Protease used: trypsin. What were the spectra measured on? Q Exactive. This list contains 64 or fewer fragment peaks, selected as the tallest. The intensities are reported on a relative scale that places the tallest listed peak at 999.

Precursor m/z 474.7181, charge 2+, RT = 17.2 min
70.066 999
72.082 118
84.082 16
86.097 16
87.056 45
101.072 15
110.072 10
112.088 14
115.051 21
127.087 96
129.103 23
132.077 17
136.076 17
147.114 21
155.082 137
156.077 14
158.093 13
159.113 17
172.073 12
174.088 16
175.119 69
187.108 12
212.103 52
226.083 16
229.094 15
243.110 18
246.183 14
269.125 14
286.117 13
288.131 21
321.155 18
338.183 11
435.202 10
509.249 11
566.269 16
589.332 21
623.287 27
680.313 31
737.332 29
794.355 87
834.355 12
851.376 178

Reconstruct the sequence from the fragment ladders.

The neutral mass of the precursor (m/z 474.7181, 2+) is 947.422 Da.

y ions: C-terminus first, starting mass water plus a proton (19.018):
y1 175.119: +156.101 = R
y2 338.183: +163.064 = Y
y4 509.249: +171.066 = a gap consistent with G + N
y5 566.269: +57.020 = G
y6 623.287: +57.018 = G
y7 680.313: +57.026 = G
y8 737.332: +57.019 = G
y9 794.355: +57.023 = G
y10 851.376: +57.021 = G
The gap from the last y ion to the whole peptide (MH+) is 97.05, which corresponds to P

b ladder as read from the N-terminus, with a proton (1.007) as the base:
b2 155.082: +154.075 = a gap consistent with G + P
b3 212.103: +57.021 = G
b4 269.125: +57.022 = G

These singly charged ions give only part of the sequence: PGGGGGG<171.066>YR.

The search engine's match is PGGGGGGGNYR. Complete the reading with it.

171.066 = GN (calculated 171.064)
Total: 947.421 Da calculated, 947.422 Da from the precursor.

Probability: 99%
What each peak is: 70.066 [imm P] | 87.056 [imm N] | 112.088 [imm R-NH3] | 115.051 [int GG] | 127.087 [a2] | 136.076 [imm Y] | 155.082 [b2] | 158.093 [y1-NH3] | 172.073 [int GN] | 175.119 [y1] | 212.103 [b3] | 229.094 [int GGN] | 269.125 [b4] | 286.117 [int GGGN] | 321.155 [y2-NH3] | 338.183 [y2] | 435.202 [y3-NH3] | 509.249 [y4] | 566.269 [y5] | 623.287 [y6] | 680.313 [y7] | 737.332 [y8] | 794.355 [y9] | 834.355 [y10-NH3] | 851.376 [y10]